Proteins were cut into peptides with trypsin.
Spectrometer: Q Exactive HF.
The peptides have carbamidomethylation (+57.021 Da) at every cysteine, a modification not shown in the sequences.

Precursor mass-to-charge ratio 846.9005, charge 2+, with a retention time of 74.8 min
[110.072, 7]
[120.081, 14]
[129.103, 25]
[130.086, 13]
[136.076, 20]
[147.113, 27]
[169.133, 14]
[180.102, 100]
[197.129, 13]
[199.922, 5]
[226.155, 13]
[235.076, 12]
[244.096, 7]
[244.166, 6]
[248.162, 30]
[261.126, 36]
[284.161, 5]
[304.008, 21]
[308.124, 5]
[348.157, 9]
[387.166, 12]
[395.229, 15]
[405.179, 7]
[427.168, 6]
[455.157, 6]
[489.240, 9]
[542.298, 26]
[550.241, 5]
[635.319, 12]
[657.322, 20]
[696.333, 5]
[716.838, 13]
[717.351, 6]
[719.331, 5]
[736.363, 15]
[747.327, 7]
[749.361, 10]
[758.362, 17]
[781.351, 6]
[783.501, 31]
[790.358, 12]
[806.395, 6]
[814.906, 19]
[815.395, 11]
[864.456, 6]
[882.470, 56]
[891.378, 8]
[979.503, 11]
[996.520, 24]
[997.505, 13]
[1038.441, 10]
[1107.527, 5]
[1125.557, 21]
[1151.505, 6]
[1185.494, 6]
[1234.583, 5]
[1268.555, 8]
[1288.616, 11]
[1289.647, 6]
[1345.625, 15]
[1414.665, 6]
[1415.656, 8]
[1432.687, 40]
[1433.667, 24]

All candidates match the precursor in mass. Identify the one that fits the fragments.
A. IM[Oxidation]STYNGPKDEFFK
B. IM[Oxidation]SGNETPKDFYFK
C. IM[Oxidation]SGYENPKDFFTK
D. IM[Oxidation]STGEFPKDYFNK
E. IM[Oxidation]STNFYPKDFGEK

Candidate C, IM[Oxidation]SGYENPKDFFTK.

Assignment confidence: secure, 99%
Ions assigned:
120.08,F immonium
129.10,y1-H2O
130.09,y1-NH3
136.08,Y immonium
147.11,y1
197.13,b2-CH4SO
226.16,internal-PK
235.08,internal-M[Oxidation]S
248.16,y2
261.13,b2
284.16,b3-CH4SO
308.12,internal-SGY
348.16,b3
387.17,b4-H2O
395.23,y3
405.18,b4
455.16,internal-M[Oxidation]SGY
542.30,y4
550.24,b5-H2O
635.32,internal-PKDFF
657.32,y5
716.84,y12++
736.36,internal-PKDFFT
747.33,b7-CH4SO
758.36,y13-CH4SO++
781.35,y13-H2O++
790.36,y13++
814.91,p-CH4SO++
864.46,y7-H2O
882.47,y7
979.50,y8-NH3
996.52,y8
1107.53,y9-H2O
1125.56,y9
1151.51,b10
1288.62,y10
1345.63,y11
1414.67,y12-H2O
1415.66,y12-NH3
1432.69,y12